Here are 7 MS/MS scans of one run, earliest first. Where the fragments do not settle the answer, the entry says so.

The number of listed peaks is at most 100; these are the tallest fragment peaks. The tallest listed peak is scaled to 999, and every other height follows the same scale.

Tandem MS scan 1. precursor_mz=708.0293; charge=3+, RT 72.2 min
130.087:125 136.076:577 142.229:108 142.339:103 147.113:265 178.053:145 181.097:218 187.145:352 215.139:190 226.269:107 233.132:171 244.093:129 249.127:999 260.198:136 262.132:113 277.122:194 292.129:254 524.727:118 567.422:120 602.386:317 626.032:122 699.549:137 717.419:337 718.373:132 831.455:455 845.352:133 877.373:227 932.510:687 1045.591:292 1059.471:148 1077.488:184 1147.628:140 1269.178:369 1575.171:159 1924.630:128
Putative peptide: M[Dioxidation]IQDGKGDVTITNDGATILK, probability 85%
Bond coverage: 10 of 19; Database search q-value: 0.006; Organism: Homo sapiens
Labelled peaks: a2 = 249.127, y9 = 932.510, y8 = 831.455, y3++ = 187.145, y7 = 717.419, y6 = 602.386, y10 = 1045.591, y1 = 147.113, b8 = 877.373, b2 = 277.122, internal TI = 215.139, b10 = 1077.488, b10-H2O = 1059.471, y2 = 260.198, internal QD = 244.093, y1-NH3 = 130.087

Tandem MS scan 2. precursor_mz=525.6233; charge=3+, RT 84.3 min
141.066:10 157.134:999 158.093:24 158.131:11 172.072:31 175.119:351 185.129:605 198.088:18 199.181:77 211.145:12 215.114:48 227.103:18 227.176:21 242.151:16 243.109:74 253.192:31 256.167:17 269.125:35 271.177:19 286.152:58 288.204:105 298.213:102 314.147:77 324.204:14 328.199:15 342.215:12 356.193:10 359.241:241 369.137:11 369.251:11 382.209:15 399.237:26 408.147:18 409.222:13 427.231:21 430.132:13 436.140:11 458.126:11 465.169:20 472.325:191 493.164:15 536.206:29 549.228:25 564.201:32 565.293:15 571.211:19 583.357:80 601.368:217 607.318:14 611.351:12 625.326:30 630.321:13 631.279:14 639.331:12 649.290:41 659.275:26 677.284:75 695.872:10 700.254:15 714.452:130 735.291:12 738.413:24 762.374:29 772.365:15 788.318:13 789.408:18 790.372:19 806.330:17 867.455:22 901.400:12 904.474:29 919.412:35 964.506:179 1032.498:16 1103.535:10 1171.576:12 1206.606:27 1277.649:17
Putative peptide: ALIAGGGAPEIELALR and an aluminium ion in place of three protons (+23.958 Da), position not fixed by the fragments, probability 90%
Organism: Homo sapiens
Labelled peaks: a2 = 157.134, b2 = 185.129, y1 = 175.119, y3 = 359.241, y5 = 601.368, y4 = 472.325, y8 = 964.506, y6 = 714.452, y2 = 288.204, b3 = 298.213, y5-H2O = 583.357, internal LI-CO = 199.181, internal AGGG = 243.109, internal GGG = 172.072, y12 = 1206.606, y1-NH3 = 158.093, y7 = 867.455, internal LI = 227.176, y2-NH3 = 271.177, y13 = 1277.649, internal IAG = 242.151, y13-H2O++ = 630.321, y3-NH3 = 342.215, y13++ = 639.331, b8 = 611.351, b4 = 369.251, y14++ = 695.872, b12 = 1103.535

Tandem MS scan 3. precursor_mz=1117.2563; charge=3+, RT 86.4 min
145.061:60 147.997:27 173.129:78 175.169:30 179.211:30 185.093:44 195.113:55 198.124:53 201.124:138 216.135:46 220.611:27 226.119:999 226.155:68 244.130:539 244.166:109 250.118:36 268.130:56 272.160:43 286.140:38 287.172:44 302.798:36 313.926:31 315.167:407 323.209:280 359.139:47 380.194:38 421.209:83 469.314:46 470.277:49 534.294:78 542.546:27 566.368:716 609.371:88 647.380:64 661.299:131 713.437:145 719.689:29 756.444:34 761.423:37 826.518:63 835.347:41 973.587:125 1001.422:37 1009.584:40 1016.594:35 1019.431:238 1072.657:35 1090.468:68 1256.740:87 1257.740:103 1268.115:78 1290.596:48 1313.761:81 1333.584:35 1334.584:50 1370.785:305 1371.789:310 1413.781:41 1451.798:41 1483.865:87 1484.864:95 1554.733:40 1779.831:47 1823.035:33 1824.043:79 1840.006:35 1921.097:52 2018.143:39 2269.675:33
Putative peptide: [Carbamyl]-TVAPSTC[Carbamidomethyl]SKPTC[Carbamidomethyl]PPPELLGGPSVFIFPPKPK, probability 90%
Bond coverage: 16 of 30; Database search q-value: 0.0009
Labelled peaks: b2-H2O = 226.119, y5 = 566.368, b2 = 244.130, b3 = 315.167, y13 iso1 = 1371.789, y13 = 1370.785, internal PPK = 323.209, y6 = 713.437, internal PSTC[Carbamidomethyl]SK = 661.299, y8 = 973.587, y2 = 244.166, y11 iso1 = 1257.740, y14 iso1 = 1484.864, y14 = 1483.865, y11 = 1256.740, internal PPPE = 421.209, y12 = 1313.761, internal PPPEL = 534.294, y2-H2O = 226.155, internal PPPELL = 647.380, y7 = 826.518, b1 = 145.061, internal PST-H2O = 268.130, internal PP = 195.113, b12 iso1 = 1334.584, internal FPPK = 470.277, internal PTC[Carbamidomethyl] = 359.139, a2 = 216.135, y4 = 469.314, internal PS = 185.093, a3 = 287.172, internal PST = 286.140, y9 = 1072.657, b12 = 1333.584, y17 = 1823.035

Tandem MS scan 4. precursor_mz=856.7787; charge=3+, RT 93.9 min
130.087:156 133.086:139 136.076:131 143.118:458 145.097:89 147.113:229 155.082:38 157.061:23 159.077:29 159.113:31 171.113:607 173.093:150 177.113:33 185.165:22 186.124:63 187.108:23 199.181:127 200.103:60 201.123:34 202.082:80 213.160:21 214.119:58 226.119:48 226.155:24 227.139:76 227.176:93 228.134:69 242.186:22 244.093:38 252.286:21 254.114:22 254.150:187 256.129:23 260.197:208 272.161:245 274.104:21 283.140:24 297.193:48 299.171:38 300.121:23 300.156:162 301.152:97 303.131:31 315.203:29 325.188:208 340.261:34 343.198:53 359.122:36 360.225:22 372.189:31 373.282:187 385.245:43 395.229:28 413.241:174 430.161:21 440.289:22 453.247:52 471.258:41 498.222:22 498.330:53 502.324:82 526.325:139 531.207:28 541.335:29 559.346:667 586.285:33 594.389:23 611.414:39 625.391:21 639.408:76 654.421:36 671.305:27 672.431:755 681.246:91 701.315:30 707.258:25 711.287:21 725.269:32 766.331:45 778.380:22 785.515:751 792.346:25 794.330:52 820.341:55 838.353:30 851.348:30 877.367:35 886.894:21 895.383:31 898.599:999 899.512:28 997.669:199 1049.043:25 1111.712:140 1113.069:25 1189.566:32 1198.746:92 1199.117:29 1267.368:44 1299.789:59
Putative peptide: VATAQDDITGDGTTSNVLIIGELLK, carrying an aluminium ion in place of three protons (+23.958 Da) at an undetermined site, probability 90%
Organism: Homo sapiens
Labelled peaks: y8 = 898.599, y6 = 672.431, y7 = 785.515, y5 = 559.346, b2 = 171.113, a2 = 143.118, b3 = 272.161, y1 = 147.113, b4-H2O = 325.188, y2 = 260.197, y9 = 997.669, b3-H2O = 254.150, y3 = 373.282, internal IIGE = 413.241, internal IGE = 300.156, y1-NH3 = 130.087, internal AT = 173.093, y10 = 1111.712, internal LI-CO = 199.181, internal TAQ = 301.152, internal LI = 227.176, y11 = 1198.746, internal AT-CO = 145.097, y4 = 502.324, internal SN = 202.082, internal NV-CO = 186.124, internal AQ = 200.103, y12 = 1299.789, internal NV = 214.119, b8-H2O = 820.341, b4 = 343.198, b5-H2O = 453.247, b5 = 471.258, internal AT-H2O = 155.082, internal QD = 244.093, y6-H2O = 654.421, internal LII = 340.261, b6 = 586.285, b7 = 725.269, internal ATAQ = 372.189, internal TSN = 303.131, b8 = 838.353, y5-H2O = 541.335, internal TG = 159.077, a4 = 315.203, b7-H2O = 707.258, internal TAQ-H2O = 283.140, internal NVLI = 440.289, internal VL-CO = 185.165, y2-H2O = 242.186, internal TGD = 274.104, internal VL = 213.160

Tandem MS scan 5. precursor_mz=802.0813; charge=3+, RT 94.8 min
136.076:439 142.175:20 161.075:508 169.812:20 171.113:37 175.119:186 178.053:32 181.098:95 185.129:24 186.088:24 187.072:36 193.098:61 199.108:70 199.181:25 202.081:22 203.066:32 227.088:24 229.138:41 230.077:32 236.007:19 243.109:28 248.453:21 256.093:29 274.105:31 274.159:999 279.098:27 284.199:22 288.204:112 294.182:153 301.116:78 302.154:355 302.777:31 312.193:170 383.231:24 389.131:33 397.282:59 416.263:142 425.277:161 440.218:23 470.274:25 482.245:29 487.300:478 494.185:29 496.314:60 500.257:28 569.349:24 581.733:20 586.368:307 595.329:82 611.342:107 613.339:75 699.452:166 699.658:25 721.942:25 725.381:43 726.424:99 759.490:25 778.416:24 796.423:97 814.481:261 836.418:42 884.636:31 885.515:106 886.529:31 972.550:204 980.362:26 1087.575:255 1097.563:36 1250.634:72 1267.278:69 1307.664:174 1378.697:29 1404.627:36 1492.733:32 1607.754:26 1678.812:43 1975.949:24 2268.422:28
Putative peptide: [Carbamidomethyl]-MLPTIIADNAGYDSADLVAQLR, probability 70%
Labelled peaks: a2 = 274.159, a1 = 161.075, y4 = 487.300, Imm-Y = 136.076, b2 = 302.154, y5 = 586.368, y7 = 814.481, y10 = 1087.575, y9 = 972.550, y1 = 175.119, y12 = 1307.664, internal LPT = 312.193, y6 = 699.452, internal LPTI = 425.277, internal LPT-H2O = 294.182, y3 = 416.263, y2 = 288.204, internal PTIIAD = 611.342, y8 = 885.515, b6 = 726.424, internal PT-H2O = 181.098, b5-H2O = 595.329, internal ADN = 301.116, b5 = 613.339, y11 = 1250.634, internal PT = 199.108, internal PTIIA = 496.314, y16 = 1678.812, internal VA = 171.113, b10 = 1097.563, internal AD = 187.072, internal DSAD = 389.131, y14 = 1492.733, internal DN = 230.077, internal DS = 203.066, internal DSA = 274.105, y13 = 1378.697, internal DSA-H2O = 256.093, b4-H2O = 482.245, b4 = 500.257, internal NAG = 243.109, internal YD = 279.098, y4-NH3 = 470.274, internal IA = 185.129, internal NA = 186.088, internal DN-CO = 202.081, internal LVA = 284.199

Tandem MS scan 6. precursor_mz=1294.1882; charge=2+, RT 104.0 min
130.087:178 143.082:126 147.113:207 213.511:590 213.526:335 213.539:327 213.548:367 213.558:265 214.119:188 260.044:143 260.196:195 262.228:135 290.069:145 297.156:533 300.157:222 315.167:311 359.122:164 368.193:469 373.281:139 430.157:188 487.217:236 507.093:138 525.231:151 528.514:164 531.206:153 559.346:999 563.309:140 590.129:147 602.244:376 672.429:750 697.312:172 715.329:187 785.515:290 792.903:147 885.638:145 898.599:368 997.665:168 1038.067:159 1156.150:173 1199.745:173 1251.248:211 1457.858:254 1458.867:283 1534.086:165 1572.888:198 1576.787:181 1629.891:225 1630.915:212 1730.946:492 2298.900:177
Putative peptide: [Carbamyl]-VATAQDDITGDGTTSNVLIIGELLK, probability 70%
Labelled peaks: y5 = 559.346, y6 = 672.429, b3-H2O = 297.156, y17 = 1730.946, b4-H2O = 368.193, y8 = 898.599, b3 = 315.167, y7 = 785.515, y14 iso1 = 1458.867, y14 = 1457.858, internal IGE = 300.157, y1 = 147.113, y15 = 1572.888, y2 = 260.196, internal AQDD = 430.157, b2 = 214.119, y1-NH3 = 130.087, y9 = 997.665, internal QDD = 359.122, y3 = 373.281, b1 = 143.082

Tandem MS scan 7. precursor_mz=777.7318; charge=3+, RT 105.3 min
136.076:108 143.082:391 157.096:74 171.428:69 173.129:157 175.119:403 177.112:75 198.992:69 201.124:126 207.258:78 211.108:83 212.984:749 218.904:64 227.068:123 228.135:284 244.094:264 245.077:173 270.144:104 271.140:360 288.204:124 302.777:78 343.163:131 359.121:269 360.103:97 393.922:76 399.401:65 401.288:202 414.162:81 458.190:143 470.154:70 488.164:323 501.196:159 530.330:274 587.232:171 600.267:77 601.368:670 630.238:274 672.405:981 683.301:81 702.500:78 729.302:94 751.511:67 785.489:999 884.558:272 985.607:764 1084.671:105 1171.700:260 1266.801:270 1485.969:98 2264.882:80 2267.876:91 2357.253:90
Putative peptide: no reliable match

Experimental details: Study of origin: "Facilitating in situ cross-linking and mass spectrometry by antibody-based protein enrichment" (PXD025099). The sample was obtained from Homo sapiens. The sample: treatment: no cross-linker; extract: anti-CCT antibody immunoprecipitation. The protease used was trypsin. The peptide ions were fragmented by HCD; the mass spectrometer was Q Exactive HF.